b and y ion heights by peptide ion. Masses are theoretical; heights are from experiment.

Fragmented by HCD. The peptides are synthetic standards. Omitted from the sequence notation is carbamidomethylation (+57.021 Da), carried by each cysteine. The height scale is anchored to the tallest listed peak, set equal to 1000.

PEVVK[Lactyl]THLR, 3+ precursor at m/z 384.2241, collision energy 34
(175.119, 1000) y1|(213.135, 71) y3 2+|(227.103, 306) b2|(263.658, 26) y4 2+|(288.203, 255) y2|(326.171, 141) b3|(363.716, 131) y5 2+|(413.251, 131) y6 2+|
(425.239, 17) b4|(425.262, 329) y3|(462.785, 14) y7 2+|(526.310, 730) y4|(527.306, 196) y8 2+|(726.426, 812) y5|(825.494, 562) y6|(924.562, 26) y7

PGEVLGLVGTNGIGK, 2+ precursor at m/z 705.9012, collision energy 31
(147.113, 254) y1|(155.081, 483) b2|(204.134, 309) y2|(284.124, 1000) b3|(317.218, 82) y3|(374.240, 54) y4|(383.193, 972) b4|(488.283, 157) y5|
(496.277, 183) b5|(553.298, 243) b6|(564.343, 16) y12 2+|(589.330, 197) y6|(646.352, 461) y7|(666.382, 199) b7|(745.420, 225) y8|(765.451, 75) b8|
(858.504, 177) y9|(915.526, 796) y10|(1028.610, 408) y11|(1094.584, 10) b12|(1127.678, 56) y12|(1256.721, 61) y13|(1313.742, 6) y14

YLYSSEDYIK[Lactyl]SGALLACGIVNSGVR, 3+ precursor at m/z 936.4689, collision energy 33
(175.119, 314) y1|(274.187, 24) y2|(277.155, 390) b2|(331.209, 124) y3|(418.241, 153) y4|(440.218, 104) b3|(527.250, 43) b4|(532.284, 399) y5|
(629.850, 14) y12 2+|(631.352, 682) y6|(667.811, 145) b10 2+|(711.327, 23) b11 2+|(739.838, 25) b12 2+|(743.325, 21) b6|(744.436, 222) y7|(775.357, 54) b13 2+|
(801.458, 1000) y8|(858.352, 188) b7|(1021.415, 203) b8|(1134.499, 276) b9|(1334.615, 45) b10|(1386.752, 61) y14|(1421.647, 16) b11|(1478.669, 37) b12|
(1549.706, 153) b13|(1662.790, 33) b14

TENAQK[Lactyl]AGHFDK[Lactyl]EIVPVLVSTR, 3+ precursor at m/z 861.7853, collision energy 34
(175.119, 68) y1|(231.098, 146) b2|(276.167, 11) y2|(345.140, 72) b3|(363.199, 56) y3|(386.240, 57) y7 2+|(416.178, 56) b4|(462.267, 63) y4|
(544.236, 17) b5|(575.351, 142) y5|(674.420, 67) y6|(736.344, 25) b12 2+|(744.352, 26) b6|(771.472, 1000) y7|(800.866, 34) b13 2+|(815.389, 8) b7|
(856.473, 17) y14 2+|(870.541, 226) y8|(884.983, 10) y15 2+|(920.502, 22) y16 2+|(983.625, 105) y9|(1009.470, 20) b9|(1020.560, 33) y17 2+|(1084.589, 6) y18 2+|
(1112.667, 81) y10|(1120.108, 17) y19 2+|(1156.538, 11) b10|(1177.129, 25) y20 2+|(1271.565, 44) b11|(1312.783, 37) y11|(1427.810, 56) y12|(1471.681, 13) b12|
(1574.879, 49) y13|(1600.724, 49) b13|(1713.808, 22) b14|(1768.959, 9) y15|(1812.876, 10) b15

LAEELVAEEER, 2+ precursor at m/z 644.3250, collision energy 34
(175.119, 1000) y1|(185.128, 54) b2|(304.162, 34) y2|(443.214, 24) b4|(562.247, 23) y4|(633.284, 108) y5|(732.352, 114) y6|(845.436, 67) y7|
(974.479, 47) y8|(1103.521, 78) y9|(1174.559, 124) y10

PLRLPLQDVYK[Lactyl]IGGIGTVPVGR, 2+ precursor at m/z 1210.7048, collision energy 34
(175.119, 281) y1|(211.144, 107) b2|(367.245, 384) b3|(428.262, 463) y4|(480.329, 139) b4|(912.526, 256) y10|(933.552, 1000) b8|(1025.610, 115) y11|
(1388.790, 197) y13|(1395.799, 134) b11|(1487.858, 954) y14|(1602.885, 120) y15|(1941.080, 219) y18|(1993.148, 97) b18

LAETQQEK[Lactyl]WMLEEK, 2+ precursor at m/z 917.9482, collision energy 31
(147.113, 745) y1|(185.128, 1000) b2|(276.155, 827) y2|(314.171, 562) b3|(405.198, 475) y3|(415.219, 390) b4|(518.282, 640) y4|(543.277, 212) b5|
(649.323, 953) y5|(671.336, 160) b6|(761.366, 174) y11 2+|(800.378, 78) b7|(835.402, 813) y6|(1000.495, 40) b8|(1035.518, 446) y7|(1164.561, 574) y8|
(1186.574, 206) b9|(1292.619, 556) y9|(1317.614, 54) b10|(1420.678, 229) y10|(1430.698, 53) b11|(1521.725, 200) y11|(1650.768, 20) y12

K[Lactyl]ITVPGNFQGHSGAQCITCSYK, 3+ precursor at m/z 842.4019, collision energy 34
(147.113, 530) y1|(310.176, 547) y2|(314.207, 885) b2|(397.208, 236) y3|(415.255, 1000) b3|(529.287, 88) b9 2+|(929.404, 146) y16 2+

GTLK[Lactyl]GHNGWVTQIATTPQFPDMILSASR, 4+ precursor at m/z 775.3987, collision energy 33
(159.076, 29) b2|(175.119, 166) y1|(262.151, 57) y2|(333.188, 44) y3|(389.218, 30) y7 2+|(420.220, 290) y4|(472.277, 30) b4|(495.258, 215) y9 2+|
(512.254, 23) b9 2+|(533.304, 451) y5|(546.286, 16) b15 3+|(561.788, 40) b10 2+|(568.792, 63) y10 2+|(612.312, 58) b11 2+|(612.320, 58) b17 3+|(646.388, 199) y6|
(666.357, 45) b6|(676.341, 92) b12 2+|(681.348, 124) y12 2+|(731.872, 21) y13 2+|(732.883, 52) b13 2+|(768.402, 38) b14 2+|(777.429, 247) y7|(780.400, 31) b7|
(837.421, 38) b8|(892.456, 206) y8|(975.492, 43) b27 3+|(989.508, 1000) y9|(1023.501, 102) b9|(1122.569, 169) b10|(1136.577, 189) y10|(1223.617, 87) b11|
(1351.675, 90) b12|(1361.688, 124) y12|(1464.759, 53) b13|(1535.797, 56) b14|(1636.844, 24) b15|(1737.892, 40) b16

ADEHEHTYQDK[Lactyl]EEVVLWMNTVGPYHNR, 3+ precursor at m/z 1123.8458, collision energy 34
(175.119, 957) y1|(289.162, 118) y2|(426.221, 234) y3|(686.337, 386) y5|(743.358, 1000) y6|(744.364, 561) y12 2+|(842.427, 349) y7|(943.474, 234) y8|
(1057.517, 668) y9|(1188.558, 818) y10|(1374.637, 776) y11|(1487.721, 420) y12

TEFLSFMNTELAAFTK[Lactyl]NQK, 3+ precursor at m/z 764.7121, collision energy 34
(147.113, 98) y1|(231.098, 1000) b2|(275.171, 73) y2|(345.693, 47) y5 2+|(378.166, 446) b3|(389.214, 393) y3|(419.227, 92) y6 2+|(454.745, 33) y7 2+|
(491.250, 78) b4|(578.282, 77) b5|(589.330, 394) y4|(690.378, 629) y5|(725.350, 78) b6|(837.446, 727) y6|(856.391, 63) b7|(908.484, 715) y7|
(970.434, 62) b8|(979.521, 591) y8|(1071.482, 57) b9|(1092.605, 290) y9|(1200.524, 86) b10|(1221.647, 81) y10|(1322.695, 40) y11|(1436.738, 51) y12|
(1567.778, 25) y13